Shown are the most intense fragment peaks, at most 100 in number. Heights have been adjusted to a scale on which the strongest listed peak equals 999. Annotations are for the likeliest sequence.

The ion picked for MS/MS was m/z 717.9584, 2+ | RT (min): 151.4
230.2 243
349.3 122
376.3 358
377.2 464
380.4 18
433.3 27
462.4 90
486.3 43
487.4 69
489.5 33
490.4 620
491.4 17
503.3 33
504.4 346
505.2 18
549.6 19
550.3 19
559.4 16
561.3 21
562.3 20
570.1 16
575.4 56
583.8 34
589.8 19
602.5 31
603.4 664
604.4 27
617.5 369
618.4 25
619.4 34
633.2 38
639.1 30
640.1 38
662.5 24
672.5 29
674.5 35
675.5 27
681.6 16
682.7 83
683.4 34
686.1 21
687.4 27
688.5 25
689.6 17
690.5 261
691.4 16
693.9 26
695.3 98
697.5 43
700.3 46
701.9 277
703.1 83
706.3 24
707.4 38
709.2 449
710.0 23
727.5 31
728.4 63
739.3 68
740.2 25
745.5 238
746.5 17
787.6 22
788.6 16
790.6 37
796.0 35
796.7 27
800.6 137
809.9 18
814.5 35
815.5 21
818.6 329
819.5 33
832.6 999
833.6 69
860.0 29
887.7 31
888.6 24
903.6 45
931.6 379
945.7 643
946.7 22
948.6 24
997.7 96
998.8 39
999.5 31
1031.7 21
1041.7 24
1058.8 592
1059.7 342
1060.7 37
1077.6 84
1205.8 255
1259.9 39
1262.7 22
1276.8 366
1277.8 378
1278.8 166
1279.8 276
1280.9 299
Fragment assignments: 376.3: y1, 504.4: y2, 617.5: y3, 745.5: y4, 832.6: y5, 945.7: y6, 1058.8: y7, 377.2: b1, 490.4: b2, 603.4: b3, 690.5: b4, 818.6: b5, 931.6: b6, 486.3: y2-H2O, 487.4: y2-NH3, 727.5: y4-H2O, 728.4: y4-NH3, 814.5: y5-H2O, 672.5: b4-H2O, 800.6: b5-H2O, 349.3: a1, 462.4: a2, 575.4: a3, 662.5: a4, 1031.7: a7, 709.2: prec-H2O²⁺, 491.4: b2 M+1, 505.2: y2 M+1, 604.4: b3 M+1, 618.4: y3 M+1, 691.4: b4 M+1, 746.5: y4 M+1, 819.5: b5 M+1, 833.6: y5 M+1, 946.7: y6 M+1
Ranked matches:
- [TMT6plex]-FLLSQLQK[TMT6plex]	very high
Modifications: a TMT 6/10/11-plex tag on the N-terminus and a TMT 6/10/11-plex tag on K8 | Theoretical neutral mass: 1433.9012 Da | Error: +0.7 ppm | From protein: 2'-5'-oligoadenylate synthase 2 (OAS2, P29728) | Precursor neutral mass: 1433.902 Da | Stretches of unproven order: none

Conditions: The sample was sourced from Homo sapiens. Protease used: trypsin. The spectra come from Orbitrap Fusion Lumos, and fragmentation was by CID. Expect fragment mass errors of up to 0.5 m/z.